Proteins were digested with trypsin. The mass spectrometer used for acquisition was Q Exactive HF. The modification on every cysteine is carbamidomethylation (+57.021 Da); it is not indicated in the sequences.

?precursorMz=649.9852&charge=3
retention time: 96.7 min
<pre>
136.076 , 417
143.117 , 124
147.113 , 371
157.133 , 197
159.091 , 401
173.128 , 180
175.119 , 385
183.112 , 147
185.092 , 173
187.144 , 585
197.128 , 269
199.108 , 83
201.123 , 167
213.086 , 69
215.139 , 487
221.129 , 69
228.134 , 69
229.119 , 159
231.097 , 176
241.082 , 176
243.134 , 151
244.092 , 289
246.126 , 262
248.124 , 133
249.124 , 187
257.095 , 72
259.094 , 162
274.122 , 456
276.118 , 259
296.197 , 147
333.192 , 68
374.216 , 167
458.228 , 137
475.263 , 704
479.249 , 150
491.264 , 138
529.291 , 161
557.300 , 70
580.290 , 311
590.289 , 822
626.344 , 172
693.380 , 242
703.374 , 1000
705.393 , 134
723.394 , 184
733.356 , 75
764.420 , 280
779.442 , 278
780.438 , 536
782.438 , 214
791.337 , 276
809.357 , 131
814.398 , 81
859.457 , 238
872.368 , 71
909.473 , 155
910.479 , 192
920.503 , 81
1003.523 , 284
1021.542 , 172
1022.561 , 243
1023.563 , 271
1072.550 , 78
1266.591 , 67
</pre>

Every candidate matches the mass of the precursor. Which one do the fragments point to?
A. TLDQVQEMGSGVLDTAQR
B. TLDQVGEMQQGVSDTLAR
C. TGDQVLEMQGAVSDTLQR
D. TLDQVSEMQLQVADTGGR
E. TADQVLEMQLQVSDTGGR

Candidate A. b and y ions that find a matching peak: 11 for A, 4 for B, 1 for C, 4 for D and 1 for E.

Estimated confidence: high
Labelled peaks:
175.12: y1
374.22: y3
475.26: y4
590.29: y5
703.37: y6
859.46: y8
1003.52: y10
215.14: b2
458.23: b4
557.30: b5
814.40: b7
197.13: b2-H2O
187.14: a2
Likely also present: IPSWAKPDSDEPPPWAR (3+), giving y4 529.29, y5 626.34, y6 723.39, b7 780.44